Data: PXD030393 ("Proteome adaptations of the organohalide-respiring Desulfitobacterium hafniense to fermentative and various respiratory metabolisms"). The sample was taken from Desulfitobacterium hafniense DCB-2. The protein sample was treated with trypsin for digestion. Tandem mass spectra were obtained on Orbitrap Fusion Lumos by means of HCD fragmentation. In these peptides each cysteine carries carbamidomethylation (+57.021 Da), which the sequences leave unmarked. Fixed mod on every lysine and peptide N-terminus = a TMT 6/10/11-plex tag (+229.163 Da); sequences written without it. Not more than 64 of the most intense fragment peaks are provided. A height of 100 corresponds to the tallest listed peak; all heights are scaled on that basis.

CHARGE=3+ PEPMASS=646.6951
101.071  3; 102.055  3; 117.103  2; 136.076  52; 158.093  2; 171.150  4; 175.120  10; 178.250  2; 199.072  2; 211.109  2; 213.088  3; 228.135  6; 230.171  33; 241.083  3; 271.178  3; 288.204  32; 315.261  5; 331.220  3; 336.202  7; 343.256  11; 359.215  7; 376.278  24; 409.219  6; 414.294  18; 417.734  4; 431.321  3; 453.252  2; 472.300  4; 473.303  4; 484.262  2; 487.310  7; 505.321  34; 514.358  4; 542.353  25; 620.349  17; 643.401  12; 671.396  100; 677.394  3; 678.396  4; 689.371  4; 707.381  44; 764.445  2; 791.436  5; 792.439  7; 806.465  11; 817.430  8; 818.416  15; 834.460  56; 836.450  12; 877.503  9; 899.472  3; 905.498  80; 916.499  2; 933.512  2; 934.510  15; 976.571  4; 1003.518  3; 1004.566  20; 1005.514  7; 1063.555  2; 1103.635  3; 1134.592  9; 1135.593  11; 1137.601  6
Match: LAQEYAVVQSDEK
Probability: 99%
Modifications: only the fixed ones
Formula: C80[13C]8H142N18[15N]2O28
Calculated monoisotopic mass: 1937.0512 Da
Error: +6.3 ppm
Cleavages seen: 12 of 12
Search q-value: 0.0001
Protein match: ATP-dependent endonuclease of the OLD family-like protein (Dhaf_4449, B8FVQ2)
Organism: Desulfitobacterium hafniense
Precursor neutral mass: 1937.063 Da
Peak assignments: 376.278 y1 | 505.321 y2 | 620.349 y3 | 707.381 y4 | 934.510 y6 | 343.256 b1 | 414.294 b2 | 542.353 b3 | 671.396 b4 | 834.460 b5 | 905.498 b6 | 1004.566 b7 | 1103.635 b8 | 487.310 y2-H2O | 689.371 y4-H2O | 818.416 y5-NH3 | 409.219 y5-H2O++ | 916.499 y6-H2O | 817.430 b5-NH3 | 315.261 a1 | 514.358 a3 | 643.401 a4 | 806.465 a5 | 877.503 a6 | 976.571 a7 | 228.135 int. VQ | 101.071 Imm-Q | 102.055 Imm-E | 136.076 Imm-Y | 230.171 cleaved tag